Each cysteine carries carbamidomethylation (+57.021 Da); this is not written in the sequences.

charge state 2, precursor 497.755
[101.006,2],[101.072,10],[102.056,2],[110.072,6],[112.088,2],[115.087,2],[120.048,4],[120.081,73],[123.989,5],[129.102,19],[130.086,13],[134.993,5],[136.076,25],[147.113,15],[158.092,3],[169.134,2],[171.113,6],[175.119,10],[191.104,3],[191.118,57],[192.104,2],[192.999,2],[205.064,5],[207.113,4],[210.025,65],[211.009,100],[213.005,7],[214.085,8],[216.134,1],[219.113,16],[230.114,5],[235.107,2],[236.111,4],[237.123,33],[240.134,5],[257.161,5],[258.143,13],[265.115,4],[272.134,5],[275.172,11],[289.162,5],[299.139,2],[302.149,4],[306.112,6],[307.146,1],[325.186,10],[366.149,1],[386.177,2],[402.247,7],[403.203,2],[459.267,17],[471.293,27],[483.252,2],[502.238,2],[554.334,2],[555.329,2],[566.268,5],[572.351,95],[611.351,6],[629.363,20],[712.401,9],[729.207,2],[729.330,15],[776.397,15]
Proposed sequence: AFM[+15.9949]GTPVQK
Est. probability: 0.99
PTMs: oxidation on M3 | Chemical formula: C44H71N11O13S | Monoisotopic mass: 993.4954 Da | Explained intensity: 41% | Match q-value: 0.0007 | Species: Homo sapiens | Observed mass: 993.495 Da | Order not shown by the fragments: A1-F2, G4-T5, P6-V7
Assigned peaks: 101.07 (Imm-Q), 120.08 (Imm-F), 129.10 (y1-H2O), 130.09 (y1-NH3), 147.11 (y1), 191.12 (a2), 205.06 (internal M[+15.9949]G), 219.11 (b2), 257.16 (y2-H2O), 258.14 (y2-NH3), 275.17 (y2), 302.15 (b3-CH4SO), 306.11 (internal M[+15.9949]GT), 325.19 (internal PVQ), 366.15 (b3), 471.29 (y4), 554.33 (y5-H2O), 611.35 (y6-H2O), 629.36 (y6), 712.40 (y7-CH4SO), 776.40 (y7)

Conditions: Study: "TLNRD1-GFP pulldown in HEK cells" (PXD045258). This sample is of Homo sapiens origin. Sample details: strain: HEK293T; material: cell lysate; genotype: transient expression of GFP; treatment: GFP bait (control); medium: DMEM with 10% fetal bovine serum; extract: GFP-Trap pulldown. Enzyme used for proteolysis: trypsin. Mass spectrometer: Orbitrap Fusion Lumos. Fragmentation method: HCD.